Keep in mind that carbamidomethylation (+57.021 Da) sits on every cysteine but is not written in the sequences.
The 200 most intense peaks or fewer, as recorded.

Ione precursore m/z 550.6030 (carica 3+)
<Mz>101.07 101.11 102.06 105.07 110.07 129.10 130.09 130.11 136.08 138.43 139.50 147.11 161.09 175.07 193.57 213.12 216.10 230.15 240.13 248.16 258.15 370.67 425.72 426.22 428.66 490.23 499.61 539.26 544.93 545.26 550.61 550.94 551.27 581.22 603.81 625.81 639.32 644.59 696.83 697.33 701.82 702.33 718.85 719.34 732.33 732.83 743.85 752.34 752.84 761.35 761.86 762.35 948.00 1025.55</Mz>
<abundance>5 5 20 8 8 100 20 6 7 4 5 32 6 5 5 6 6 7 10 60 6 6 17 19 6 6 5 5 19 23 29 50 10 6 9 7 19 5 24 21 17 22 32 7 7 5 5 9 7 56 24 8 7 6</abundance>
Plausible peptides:
* KEDALNETRESETK (confidence 0.99)
Molecular formula: C66H112N20O29
Monoisotopic mass: 1648.7904 Da
Precursor mass error: -2.0 ppm
Backbone bonds with an ion: 7 of 13
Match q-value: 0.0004
Source protein: Clusterin (CLU, A0A5F7ZJ02)
Protein's organism: Macaca mulatta
Peak assignments:
a1+: 101.11
imm(E): 102.06
y1-H2O+: 129.10
y1-NH3+: 130.09
y1-H2O+ 13C: 130.11
y1+: 147.11
a2+: 230.15
b2-H2O+: 240.13
y2+: 248.16
b2+: 258.15
y7++: 425.72
y7++ 13C: 426.22
p-NH3+++: 544.93
p-NH3+++ 13C: 545.26
p+++: 550.61
p+++ 13C: 550.94
p+++ 13C2: 551.27
y10++: 603.81
y11++: 639.32
y12++: 696.83
y12++ 13C: 697.33
b12++: 701.82
b12++ 13C: 702.33
b13++: 752.34
b13++ 13C: 752.84
y13++: 761.35
y13++ 13C: 761.86

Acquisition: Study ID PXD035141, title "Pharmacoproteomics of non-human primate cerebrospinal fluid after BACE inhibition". The biological material was derived from Macaca mulatta. The sample: material: cerebrospinal fluid. Proteins were digested with trypsin. Mass spectrometer Q Exactive, fragmentation HCD.